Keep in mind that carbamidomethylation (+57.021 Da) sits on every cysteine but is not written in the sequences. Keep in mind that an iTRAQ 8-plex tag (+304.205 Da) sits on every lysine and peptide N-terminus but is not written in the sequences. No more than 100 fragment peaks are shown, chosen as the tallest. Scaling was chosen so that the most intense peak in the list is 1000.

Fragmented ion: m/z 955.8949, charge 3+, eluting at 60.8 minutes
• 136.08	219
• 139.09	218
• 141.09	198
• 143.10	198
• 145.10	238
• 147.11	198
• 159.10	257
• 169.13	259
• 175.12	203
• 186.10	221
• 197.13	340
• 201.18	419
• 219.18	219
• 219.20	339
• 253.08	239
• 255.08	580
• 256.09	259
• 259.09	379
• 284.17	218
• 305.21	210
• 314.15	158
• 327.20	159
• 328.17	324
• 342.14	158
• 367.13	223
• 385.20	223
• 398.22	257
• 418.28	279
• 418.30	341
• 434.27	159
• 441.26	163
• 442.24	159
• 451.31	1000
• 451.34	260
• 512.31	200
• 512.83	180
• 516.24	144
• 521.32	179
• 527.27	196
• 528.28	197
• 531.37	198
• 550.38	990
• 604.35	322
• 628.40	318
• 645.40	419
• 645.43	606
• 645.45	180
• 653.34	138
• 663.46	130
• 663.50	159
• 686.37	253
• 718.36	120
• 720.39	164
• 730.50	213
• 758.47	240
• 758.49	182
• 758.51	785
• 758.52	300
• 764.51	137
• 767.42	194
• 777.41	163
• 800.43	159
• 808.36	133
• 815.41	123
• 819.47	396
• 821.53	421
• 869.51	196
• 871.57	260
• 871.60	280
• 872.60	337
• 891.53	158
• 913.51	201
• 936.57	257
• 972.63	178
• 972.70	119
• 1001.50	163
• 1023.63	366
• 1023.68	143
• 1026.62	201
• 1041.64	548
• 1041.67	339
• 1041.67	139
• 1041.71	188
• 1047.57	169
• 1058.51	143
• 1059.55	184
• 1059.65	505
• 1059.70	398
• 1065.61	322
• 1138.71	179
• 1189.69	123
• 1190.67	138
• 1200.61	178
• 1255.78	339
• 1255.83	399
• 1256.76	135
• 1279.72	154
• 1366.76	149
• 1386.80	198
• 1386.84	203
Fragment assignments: y1 +K = 451.31 | y2 +V = 550.38 | y3 +I = 663.46 | y4 +T = 764.51 | y5 +G = 821.53 | y6 +D = 936.57 | y7 +E = 1065.61 | y9 +TL = 1279.72 | y10 +S = 1366.76 | b1 +L = 418.30 | b2 +L = 531.37 | b3 +N = 645.43 | b4 +I = 758.51 | b5 +L = 871.60 | b6 +T = 972.63 | b7 +S = 1059.65 | b9 +PV = 1255.78 | b10 +M = 1386.84 | y3-H2O = 645.45 | y7-H2O = 1047.57 | b3-NH3 = 628.40 | b7-H2O = 1041.67 | b8-H2O = 1138.71 | internal PVM = 328.17 | internal PVMLS = 528.28
Suggested sequence: LLNILTSPVMLSTLEDGTIVK
Est. probability: 0.99
Calculated monoisotopic mass: 2864.6758 Da; Bonds covered: 18 of 20; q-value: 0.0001; Precursor neutral mass: 2864.663 Da; Order taken from the database: P8-V9, T13-L14

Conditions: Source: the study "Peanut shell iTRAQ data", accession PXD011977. Sample origin: Arachis hypogaea. Sample conditions: run type: fraction series; material: shell; extract: high-pH reversed-phase peptide fraction; itraq channels: mixed treatment conditions. Proteins were subjected to digestion with trypsin. Data acquired on TripleTOF 5600.